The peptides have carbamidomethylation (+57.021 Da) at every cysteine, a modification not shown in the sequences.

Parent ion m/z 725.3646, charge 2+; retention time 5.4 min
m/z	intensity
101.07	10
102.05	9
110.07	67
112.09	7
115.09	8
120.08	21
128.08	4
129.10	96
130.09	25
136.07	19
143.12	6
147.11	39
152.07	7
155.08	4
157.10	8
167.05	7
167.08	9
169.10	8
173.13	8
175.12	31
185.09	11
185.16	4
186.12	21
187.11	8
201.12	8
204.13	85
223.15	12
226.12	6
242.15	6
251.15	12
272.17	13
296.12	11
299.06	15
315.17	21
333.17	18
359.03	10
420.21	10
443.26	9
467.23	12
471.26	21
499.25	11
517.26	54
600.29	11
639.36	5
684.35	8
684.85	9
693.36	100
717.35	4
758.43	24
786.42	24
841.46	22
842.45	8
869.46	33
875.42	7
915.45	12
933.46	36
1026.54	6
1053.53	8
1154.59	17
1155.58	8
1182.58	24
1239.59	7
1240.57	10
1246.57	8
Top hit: ISNRPAFM(ox)PSEGK, probability 60%; or LSNRPAFM(ox)PSEGK, probability 35%
These differ only by I and L, which have the same mass.
Measured neutral mass: 1448.715 Da
Interpreted peaks (first sequence):
101.07	10	n/a
102.05	9	immonium E
110.07	67	n/a
112.09	7	immonium R-17
115.09	8	n/a
120.08	21	immonium F
128.08	4	n/a
129.10	96	y1-18
130.09	25	y1-17
136.07	19	n/a
143.12	6	n/a
147.11	39	y1
152.07	7	n/a
155.08	4	n/a
157.10	8	n/a
167.05	7	n/a
167.08	9	n/a
169.10	8	n/a
173.13	8	a2
175.12	31	n/a
185.09	11	n/a
185.16	4	n/a
186.12	21	y2-18
187.11	8	y2-17
201.12	8	b2
204.13	85	y2
223.15	12	n/a
226.12	6	n/a
242.15	6	n/a
251.15	12	n/a
272.17	13	n/a
296.12	11	n/a
299.06	15	n/a
315.17	21	b3
333.17	18	y3
359.03	10	n/a
420.21	10	y4
443.26	9	n/a
467.23	12	b8^2
471.26	21	b4
499.25	11	y5-18
517.26	54	y5
600.29	11	y6-64
639.36	5	b6
684.35	8	n/a
684.85	9	n/a
693.36	100	precursor-64^2
717.35	4	n/a
758.43	24	n/a
786.42	24	b7
841.46	22	n/a
842.45	8	n/a
869.46	33	b8-64
875.42	7	n/a
915.45	12	b8-18
933.46	36	b8
1026.54	6	n/a
1053.53	8	n/a
1154.59	17	n/a
1155.58	8	n/a
1182.58	24	b11-64
1239.59	7	n/a
1240.57	10	n/a
1246.57	8	n/a

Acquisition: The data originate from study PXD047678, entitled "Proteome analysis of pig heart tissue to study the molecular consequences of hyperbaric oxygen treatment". Source species: Sus scrofa domesticus. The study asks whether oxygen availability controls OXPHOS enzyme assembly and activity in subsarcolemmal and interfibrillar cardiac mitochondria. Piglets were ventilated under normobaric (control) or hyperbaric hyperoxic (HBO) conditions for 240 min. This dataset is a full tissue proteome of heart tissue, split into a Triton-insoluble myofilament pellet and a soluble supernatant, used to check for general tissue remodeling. Recorded for this sample: material: heart tissue (left ventricle); treatment: control (normobaric ventilation); extract: Triton X-100 soluble supernatant. The proteins underwent trypsin digestion. Acquired on Q Exactive with HCD.